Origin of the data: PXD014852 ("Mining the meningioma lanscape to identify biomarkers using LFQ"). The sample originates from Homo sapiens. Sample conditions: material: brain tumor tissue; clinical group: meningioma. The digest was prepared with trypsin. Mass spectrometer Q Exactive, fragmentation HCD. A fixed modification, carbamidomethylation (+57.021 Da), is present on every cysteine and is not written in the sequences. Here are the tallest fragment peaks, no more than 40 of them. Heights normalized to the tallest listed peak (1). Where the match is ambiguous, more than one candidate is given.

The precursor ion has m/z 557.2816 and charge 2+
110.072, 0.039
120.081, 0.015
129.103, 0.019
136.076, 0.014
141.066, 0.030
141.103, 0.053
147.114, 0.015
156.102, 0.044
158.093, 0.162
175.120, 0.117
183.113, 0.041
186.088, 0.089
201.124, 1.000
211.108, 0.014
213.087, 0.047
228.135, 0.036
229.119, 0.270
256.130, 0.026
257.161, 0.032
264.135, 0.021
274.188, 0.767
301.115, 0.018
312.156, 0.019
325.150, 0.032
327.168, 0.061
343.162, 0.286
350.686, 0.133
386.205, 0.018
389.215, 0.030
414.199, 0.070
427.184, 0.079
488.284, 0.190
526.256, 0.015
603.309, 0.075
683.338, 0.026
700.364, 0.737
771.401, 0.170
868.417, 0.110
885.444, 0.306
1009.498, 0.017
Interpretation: DINAPDVDVR
Confidence: 0.99
Formula: C46H76N14O18
Error: +2.2 ppm
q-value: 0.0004
Source protein: Neuroblast differentiation-associated protein AHNAK (AHNAK, Q09666)
Residues: 3915-3924
Organism: Homo sapiens
Observed mass: 1112.549 Da
Peptide ends: one end was not made by the enzyme
What each peak is:
201.124: a2
274.188: y2
700.364: y6
885.444: y8
343.162: b3
229.119: b2
488.284: y4
771.401: y7
158.093: y1-17
350.686: y6(2+)
175.120: y1
868.417: y8-17
186.088: NA internal
427.184: PDVD internal
603.309: y5
414.199: b4
213.087: PD internal
228.135: IN internal
325.150: b3-18
257.161: y2-17
389.215: y3
683.338: y6-17
312.156: PDV internal
386.205: y7(2+)
526.256: PDVDV internal
211.108: b2-18